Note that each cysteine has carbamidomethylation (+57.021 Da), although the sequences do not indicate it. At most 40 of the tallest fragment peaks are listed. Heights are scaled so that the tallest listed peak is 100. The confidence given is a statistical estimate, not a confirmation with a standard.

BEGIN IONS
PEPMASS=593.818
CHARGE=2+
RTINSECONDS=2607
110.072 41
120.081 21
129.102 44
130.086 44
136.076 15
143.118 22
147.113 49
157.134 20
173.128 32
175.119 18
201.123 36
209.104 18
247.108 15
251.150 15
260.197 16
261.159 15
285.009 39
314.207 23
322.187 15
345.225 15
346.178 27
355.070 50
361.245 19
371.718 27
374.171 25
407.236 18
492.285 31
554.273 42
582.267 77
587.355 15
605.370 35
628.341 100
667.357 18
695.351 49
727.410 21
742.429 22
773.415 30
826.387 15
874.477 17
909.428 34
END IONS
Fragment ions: 582.267: b(5), 147.113: y(1), 695.351: b(6), 130.086: y(1)-NH3, 129.102: y(1)-H2O, 554.273: a(5), 110.072: imm. H, 605.370: y(5), 909.428: b(8)-H2O, 492.285: y(4), 346.178: a(3), 371.718: y(6)++, 374.171: b(3), 742.429: y(6), 361.245: y(3), 667.357: a(6), 407.236: y(7)++, 209.104: internal-AH, 260.197: y(2), 136.076: imm. Y, 587.355: y(5)-H2O, 251.150: internal-HI, 247.108: a(2), 322.187: internal-AHI, 826.387: b(7)
Likeliest peptide: (pyro)-QYVAHIMTLK
Confidence: firm, 99%
Share of listed intensity explained: 61%
Species: Homo sapiens

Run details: The sample originates from Homo sapiens. Proteins were digested with trypsin. These are HCD spectra.